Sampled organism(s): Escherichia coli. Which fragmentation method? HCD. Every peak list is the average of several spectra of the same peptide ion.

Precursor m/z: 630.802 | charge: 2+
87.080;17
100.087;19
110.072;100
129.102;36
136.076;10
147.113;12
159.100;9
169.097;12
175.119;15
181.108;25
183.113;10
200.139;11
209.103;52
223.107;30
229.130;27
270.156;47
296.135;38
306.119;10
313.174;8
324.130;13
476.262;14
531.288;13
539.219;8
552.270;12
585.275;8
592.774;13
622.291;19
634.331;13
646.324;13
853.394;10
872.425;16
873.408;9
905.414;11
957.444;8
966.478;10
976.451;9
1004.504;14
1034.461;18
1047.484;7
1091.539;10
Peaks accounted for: {"imm H": 110.072, "y(1)": 175.119, "a(2)": 181.108, "b(2)": 209.103, "a(3)": 296.135, "b(3)-H2O": 306.119, "b(3)": 324.130, "b(5)": 539.219, "precursor-NH3++": 622.291, "b(9)": 957.444}
Peptide call: HADNTLTFGP(+31.99)R [confident]
Theoretical neutral mass: 1259.5895 Da
Protein: Large ribosomal subunit protein uL6 (rplF, P0AG55)
Residues: 45-55